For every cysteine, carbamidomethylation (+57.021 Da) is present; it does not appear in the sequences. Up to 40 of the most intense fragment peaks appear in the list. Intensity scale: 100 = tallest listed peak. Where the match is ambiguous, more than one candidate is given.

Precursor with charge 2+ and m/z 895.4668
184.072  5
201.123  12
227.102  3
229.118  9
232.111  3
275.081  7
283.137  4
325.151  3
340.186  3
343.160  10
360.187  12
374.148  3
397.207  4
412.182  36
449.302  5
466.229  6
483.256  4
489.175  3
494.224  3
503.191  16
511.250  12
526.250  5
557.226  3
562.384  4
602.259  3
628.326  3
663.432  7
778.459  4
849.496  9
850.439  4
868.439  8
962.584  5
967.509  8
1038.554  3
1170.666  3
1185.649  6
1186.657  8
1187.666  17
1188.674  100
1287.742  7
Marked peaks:
  201.123 a2
  227.102 internal PE
  229.118 b2
  275.081 internal NC
  325.151 b3-H2O
  340.186 internal PEI
  343.160 b3
  374.148 internal NCV
  449.302 y5
  503.191 b4
  526.250 internal PEIAD
  562.384 y6
  602.259 b5
  663.432 y7
  778.459 y8
  849.496 y9
  962.584 y10
  1170.666 y12-H2O
  1188.674 y12
  1287.742 y13
Matches:
  DLNCVPEIADTLGAVAK[Label:2H(4)]	0.99
Mods: a SILAC label on K17
Elemental formula: C76H124[2H]4N20O27S
Monoisotopic mass: 1788.9230 Da
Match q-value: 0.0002
Source protein: Protein arginine N-methyltransferase 5 (PRMT5, O14744)
Position in protein: 19-35
Protein's organism: Homo sapiens
Precursor neutral mass: 1788.919 Da

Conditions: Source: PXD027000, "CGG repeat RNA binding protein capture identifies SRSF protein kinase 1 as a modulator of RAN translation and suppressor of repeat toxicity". Sample species: Homo sapiens. Recorded for this sample: strain: HEK293T; material: cells; extract: FLAG pull-down of PP7-tagged RNA. Cleavage enzyme: trypsin. Instrument and fragmentation method: Orbitrap Fusion, HCD.